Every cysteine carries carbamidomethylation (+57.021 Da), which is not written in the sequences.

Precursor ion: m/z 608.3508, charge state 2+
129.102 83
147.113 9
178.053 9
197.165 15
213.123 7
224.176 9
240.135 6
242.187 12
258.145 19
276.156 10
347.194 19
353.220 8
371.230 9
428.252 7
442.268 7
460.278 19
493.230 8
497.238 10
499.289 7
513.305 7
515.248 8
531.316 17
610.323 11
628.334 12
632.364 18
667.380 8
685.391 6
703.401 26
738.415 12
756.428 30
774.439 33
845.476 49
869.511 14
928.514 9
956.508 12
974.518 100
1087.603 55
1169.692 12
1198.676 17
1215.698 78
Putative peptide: KLEAAATALAT(fo)K, probability 0.90
Mods: formylation on T11
Theoretical neutral mass: 1214.6871 Da
Error: -0.0 ppm
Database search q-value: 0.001
Protein's organism: Mus musculus
Neutral mass: 1214.687 Da
Annotated peaks: 974.518 y10, 129.102 y1-H2O, 1215.698 precursor, 1087.603 y11, 845.476 y9, 774.439 y8, 756.428 b8, 703.401 y7, 460.278 y4, 347.194 y3, 258.145 y2-H2O, 632.364 y6, 531.316 y5, 869.511 b9, 242.187 b2, 738.415 b8-H2O, 956.508 y10-H2O, 276.156 y2, 371.230 b3, 147.113 y1, 224.176 b2-H2O, 353.220 b3-H2O, 667.380 b7-H2O, 442.268 b4, 513.305 b5, 685.391 b7

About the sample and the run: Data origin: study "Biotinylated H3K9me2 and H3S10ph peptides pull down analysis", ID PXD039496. Taxon: Mus musculus. Sample conditions: strain: EGFP-SSC cell line; material: spermatogonial stem cell lysate; treatment: H3K9me2 peptide bait; time: 48 h differentiation co-culture; extract: biotin-streptavidin peptide pull-down, on-bead digest. Proteins were cut into peptides with trypsin. Instrument: Orbitrap Fusion Lumos. The peak lists were processed by MaxQuant, which moves fragments of known charge to their 1+ m/z.